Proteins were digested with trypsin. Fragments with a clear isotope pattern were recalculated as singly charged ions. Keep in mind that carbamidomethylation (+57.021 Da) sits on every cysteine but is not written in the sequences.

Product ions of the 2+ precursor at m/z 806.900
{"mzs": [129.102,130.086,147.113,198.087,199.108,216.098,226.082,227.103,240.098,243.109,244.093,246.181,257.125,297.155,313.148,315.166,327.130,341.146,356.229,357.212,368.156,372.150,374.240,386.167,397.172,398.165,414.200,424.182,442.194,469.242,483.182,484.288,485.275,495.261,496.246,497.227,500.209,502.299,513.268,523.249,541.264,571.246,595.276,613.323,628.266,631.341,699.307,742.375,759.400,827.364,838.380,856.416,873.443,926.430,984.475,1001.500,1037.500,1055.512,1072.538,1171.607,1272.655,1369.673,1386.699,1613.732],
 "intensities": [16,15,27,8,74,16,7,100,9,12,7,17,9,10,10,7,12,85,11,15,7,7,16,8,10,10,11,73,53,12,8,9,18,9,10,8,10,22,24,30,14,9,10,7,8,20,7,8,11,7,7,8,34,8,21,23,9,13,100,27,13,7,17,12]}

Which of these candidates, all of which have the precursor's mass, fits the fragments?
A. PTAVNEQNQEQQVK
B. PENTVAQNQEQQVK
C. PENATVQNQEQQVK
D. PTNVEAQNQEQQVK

B, sequence PENTVAQNQEQQVK. Match counts for b and y ions: 9 for A, 16 for B, 12 for C and 12 for D.

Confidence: high
What each peak is: 147.113 (y1), 246.181 (y2), 374.240 (y3), 502.299 (y4), 631.341 (y5), 759.400 (y6), 873.443 (y7), 1001.500 (y8), 1072.538 (y9), 1171.607 (y10), 1272.655 (y11), 1386.699 (y12), 227.103 (b2), 341.146 (b3), 442.194 (b4), 541.264 (b5), 129.102 (y1-H2O), 130.086 (y1-NH3), 356.229 (y3-H2O), 357.212 (y3-NH3), 484.288 (y4-H2O), 485.275 (y4-NH3), 742.375 (y6-NH3), 856.416 (y7-NH3), 984.475 (y8-NH3), 1055.512 (y9-NH3), 1369.673 (y12-NH3), 424.182 (b4-H2O), 523.249 (b5-H2O), 595.276 (b6-NH3), 199.108 (a2), 313.148 (a3), 414.200 (a4), 513.268 (a5), 198.087 (int. NT-H2O), 216.098 (int. NT), 226.082 (int. EN-H2O), 243.109 (int. QN), 244.093 (int. EN), 257.125 (int. QQ), 297.155 (int. NTV-H2O), 315.166 (int. NTV), 368.156 (int. QEQ-H2O), 372.150 (int. NQE), 386.167 (int. QEQ), 500.209 (int. QNQE)